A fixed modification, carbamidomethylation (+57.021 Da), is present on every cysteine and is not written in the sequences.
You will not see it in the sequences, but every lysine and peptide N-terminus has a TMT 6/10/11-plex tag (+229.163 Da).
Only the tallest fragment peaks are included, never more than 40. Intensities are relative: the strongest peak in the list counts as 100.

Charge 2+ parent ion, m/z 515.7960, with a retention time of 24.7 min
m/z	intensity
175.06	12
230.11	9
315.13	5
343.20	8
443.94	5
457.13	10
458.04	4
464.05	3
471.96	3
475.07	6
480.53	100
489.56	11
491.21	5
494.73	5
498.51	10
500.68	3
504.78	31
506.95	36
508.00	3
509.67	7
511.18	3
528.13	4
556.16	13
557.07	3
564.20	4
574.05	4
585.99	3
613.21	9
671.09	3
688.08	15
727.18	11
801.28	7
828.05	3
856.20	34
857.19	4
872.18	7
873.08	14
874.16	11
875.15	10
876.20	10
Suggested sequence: LNVGNER
Certainty: 98%
Chemical formula: C40[13C]4H76N13[15N]O14; Precursor mass error: +0.4 ppm; Matched intensity: 39%; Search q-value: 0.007; Species: Mus musculus; Neutral mass: 1029.577 Da; Residues the ladder does not order: none
Fragment ions:
175.06	12	y1
230.11	9	unknown
315.13	5	a1
343.20	8	b1
443.94	5	unknown
457.13	10	b2
458.04	4	unknown
464.05	3	unknown
471.96	3	unknown
475.07	6	y4
480.53	100	unknown
489.56	11	unknown
491.21	5	unknown
494.73	5	unknown
498.51	10	unknown
500.68	3	unknown
504.78	31	unknown
506.95	36	precursor-H2O^2
508.00	3	unknown
509.67	7	unknown
511.18	3	unknown
528.13	4	a3
556.16	13	b3
557.07	3	unknown
564.20	4	unknown
574.05	4	y5
585.99	3	unknown
613.21	9	b4
671.09	3	y6-NH3
688.08	15	y6
727.18	11	b5
801.28	7	unknown
828.05	3	unknown
856.20	34	b6
857.19	4	b6 M+1
872.18	7	unknown
873.08	14	unknown
874.16	11	unknown
875.15	10	unknown
876.20	10	unknown

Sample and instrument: The sample was sourced from Mus musculus. Enzyme: trypsin. Fragmentation | CID. Fragment m/z values are accurate only to about 0.5.